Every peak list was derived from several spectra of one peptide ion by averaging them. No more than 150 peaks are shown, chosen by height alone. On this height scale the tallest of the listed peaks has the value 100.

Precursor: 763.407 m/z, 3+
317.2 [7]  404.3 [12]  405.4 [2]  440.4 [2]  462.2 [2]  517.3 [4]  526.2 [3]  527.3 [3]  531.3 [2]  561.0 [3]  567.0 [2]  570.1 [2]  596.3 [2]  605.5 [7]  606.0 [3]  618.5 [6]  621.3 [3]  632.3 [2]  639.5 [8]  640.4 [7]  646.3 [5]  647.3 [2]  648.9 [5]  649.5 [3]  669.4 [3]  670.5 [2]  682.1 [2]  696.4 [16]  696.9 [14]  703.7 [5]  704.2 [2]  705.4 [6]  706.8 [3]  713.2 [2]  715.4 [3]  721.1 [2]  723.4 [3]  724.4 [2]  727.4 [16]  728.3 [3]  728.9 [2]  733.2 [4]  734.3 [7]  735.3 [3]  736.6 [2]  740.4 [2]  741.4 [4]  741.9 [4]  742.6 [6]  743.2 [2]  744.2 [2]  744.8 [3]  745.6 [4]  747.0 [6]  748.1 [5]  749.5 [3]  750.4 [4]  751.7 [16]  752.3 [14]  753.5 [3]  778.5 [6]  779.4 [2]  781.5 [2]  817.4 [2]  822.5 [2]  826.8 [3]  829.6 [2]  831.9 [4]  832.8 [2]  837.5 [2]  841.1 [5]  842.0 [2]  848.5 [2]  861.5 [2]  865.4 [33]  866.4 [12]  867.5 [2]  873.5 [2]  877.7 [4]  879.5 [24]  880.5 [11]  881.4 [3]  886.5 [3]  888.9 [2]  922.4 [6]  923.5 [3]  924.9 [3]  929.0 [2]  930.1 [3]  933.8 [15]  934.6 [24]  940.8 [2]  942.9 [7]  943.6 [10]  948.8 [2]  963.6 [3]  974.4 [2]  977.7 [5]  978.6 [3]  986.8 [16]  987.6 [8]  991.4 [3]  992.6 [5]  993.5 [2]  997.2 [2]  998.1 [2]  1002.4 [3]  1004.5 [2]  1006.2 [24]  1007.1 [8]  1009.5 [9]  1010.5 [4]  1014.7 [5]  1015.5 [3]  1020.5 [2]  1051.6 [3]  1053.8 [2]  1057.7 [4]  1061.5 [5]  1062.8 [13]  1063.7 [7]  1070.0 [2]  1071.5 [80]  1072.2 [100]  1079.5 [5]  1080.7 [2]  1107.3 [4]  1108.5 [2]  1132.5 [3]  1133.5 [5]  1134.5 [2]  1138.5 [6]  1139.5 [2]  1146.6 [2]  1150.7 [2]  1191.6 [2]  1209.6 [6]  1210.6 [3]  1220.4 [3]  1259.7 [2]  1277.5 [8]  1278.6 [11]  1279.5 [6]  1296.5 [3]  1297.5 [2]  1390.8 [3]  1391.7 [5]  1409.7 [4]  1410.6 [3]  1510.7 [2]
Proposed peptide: PALEDLLLGSEASLTC(cam)TLSGLK (secure, 99%)
Calculated monoisotopic mass: 2287.1981 Da
Bond coverage: 14 of 21
Residues the ladder does not order: P1-D5, G9-S10, G20-L21
Assignments: 317.2 y3, 404.3 y4, 517.3 y5, 618.5 y6, 778.5 y7, 879.5 y8, 992.6 y9, 1079.5 y10, 1150.7 y11, 526.2 b5, 752.3 b7, 865.4 b8, 1009.5 b10, 1138.5 b11, 1209.6 b12, 1409.7 b14, 1510.7 b15, 986.8 b19++, 1071.5 b21++, 1278.6 b13-H2O, 696.4 b14-H2O++, 1006.2 b20-H2O++, 1062.8 b21-H2O++, 405.4 y4 isotope, 779.4 y7 isotope, 866.4 b8 isotope, 880.5 y8 isotope, 993.5 y9 isotope, 1010.5 b10 isotope, 1080.7 y10 isotope, 1139.5 b11 isotope, 1210.6 b12 isotope, 1410.6 b14 isotope

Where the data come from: In terms of species, the sample is from Rattus norvegicus. Fragmentation was done with CID. Fragment m/z values are accurate only to about 0.5.